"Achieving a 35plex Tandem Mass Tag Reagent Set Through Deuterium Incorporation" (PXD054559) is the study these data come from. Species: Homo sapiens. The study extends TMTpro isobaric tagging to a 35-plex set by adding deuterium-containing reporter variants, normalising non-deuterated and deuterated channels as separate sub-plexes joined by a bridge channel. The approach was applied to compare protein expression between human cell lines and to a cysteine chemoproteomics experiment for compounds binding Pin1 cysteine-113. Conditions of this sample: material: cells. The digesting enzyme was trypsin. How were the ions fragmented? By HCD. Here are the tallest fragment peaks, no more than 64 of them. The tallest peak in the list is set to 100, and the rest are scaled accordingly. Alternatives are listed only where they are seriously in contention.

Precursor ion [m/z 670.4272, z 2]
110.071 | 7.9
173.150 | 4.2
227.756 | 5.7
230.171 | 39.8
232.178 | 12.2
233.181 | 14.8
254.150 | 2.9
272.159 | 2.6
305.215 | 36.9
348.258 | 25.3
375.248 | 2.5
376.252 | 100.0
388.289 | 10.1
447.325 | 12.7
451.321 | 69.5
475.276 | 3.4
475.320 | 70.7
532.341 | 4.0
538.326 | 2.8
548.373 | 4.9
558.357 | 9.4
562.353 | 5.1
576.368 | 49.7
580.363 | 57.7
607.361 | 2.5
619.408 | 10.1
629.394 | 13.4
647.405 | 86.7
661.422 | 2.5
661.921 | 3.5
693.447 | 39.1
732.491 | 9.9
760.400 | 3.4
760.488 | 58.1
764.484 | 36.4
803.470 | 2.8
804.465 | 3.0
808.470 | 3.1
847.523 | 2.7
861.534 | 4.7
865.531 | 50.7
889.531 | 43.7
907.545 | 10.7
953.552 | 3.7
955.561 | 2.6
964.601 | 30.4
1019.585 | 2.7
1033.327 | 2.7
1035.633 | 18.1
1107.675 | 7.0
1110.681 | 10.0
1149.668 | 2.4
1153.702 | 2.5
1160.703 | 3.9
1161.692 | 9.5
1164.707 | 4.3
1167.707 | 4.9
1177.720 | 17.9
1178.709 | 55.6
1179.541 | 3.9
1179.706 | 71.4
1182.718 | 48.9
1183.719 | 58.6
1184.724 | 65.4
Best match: [TMTpro]-AVTAIEK[TMTpro]
Match probability: 0.99
Other candidates: none in contention
PTMs: a TMTpro tag on the N-terminus and a TMTpro tag on K7
Calculated mass: 1338.8368 Da
Precursor error: +2.3 ppm
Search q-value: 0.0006
From protein: Nesprin-2 (SYNE2, Q8WXH0)
Position in protein: 3208-3214
Species: Homo sapiens
Order not shown by the fragments: none
Peaks accounted for:
- 254.150: VTA-H2O internal
- 272.159: VTA internal
- 305.215: cleaved tag
- 348.258: a1
- 376.252: b1
- 447.325: a2
- 451.321: y1
- 475.320: b2
- 548.373: a3
- 558.357: b3-H2O
- 562.353: y2-H2O
- 576.368: b3
- 580.363: y2
- 619.408: a4
- 629.394: b4-H2O
- 647.405: b4
- 661.422: precursor-H2O²⁺
- 661.921: precursor-H2O²⁺ 13C
- 693.447: y3
- 732.491: a5
- 760.488: b5
- 764.484: y4
- 847.523: y5-H2O
- 861.534: a6
- 865.531: y5
- 889.531: b6
- 964.601: y6